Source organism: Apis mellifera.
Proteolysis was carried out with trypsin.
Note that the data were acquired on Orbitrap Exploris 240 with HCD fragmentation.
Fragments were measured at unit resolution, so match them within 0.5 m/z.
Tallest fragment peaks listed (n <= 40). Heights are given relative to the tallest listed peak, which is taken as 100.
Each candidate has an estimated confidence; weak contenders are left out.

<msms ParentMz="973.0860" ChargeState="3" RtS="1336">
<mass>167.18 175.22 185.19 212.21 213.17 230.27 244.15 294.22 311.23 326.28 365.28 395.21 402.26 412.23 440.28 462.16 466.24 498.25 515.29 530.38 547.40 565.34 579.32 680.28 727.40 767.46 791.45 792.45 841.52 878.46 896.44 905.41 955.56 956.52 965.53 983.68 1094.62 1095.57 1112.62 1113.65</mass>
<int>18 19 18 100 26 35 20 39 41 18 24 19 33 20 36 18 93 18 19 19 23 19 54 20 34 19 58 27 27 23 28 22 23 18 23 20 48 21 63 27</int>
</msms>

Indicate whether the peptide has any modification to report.
Yes. Present: oxidation on M25.

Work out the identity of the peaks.
y2 at 294.22 | y5 at 579.32 | y7 at 791.45 | y8 at 905.41 | b3 at 365.28 | b5 at 565.34 | b6 at 680.28 | b7 at 767.46 | b8 at 896.44 | b5-H2O at 547.40 | b8-H2O at 878.46 | b9-H2O at 965.53 | y4 or b4 at 466.24 | b20^2 or b10 at 1112.62 | y7 M+1 at 792.45

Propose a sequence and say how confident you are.
1. INHTVDSESEPNVEMTNDNPDIGDM(+15.99)K (99%)

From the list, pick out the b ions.
b3, b5, b6, b7 and b8.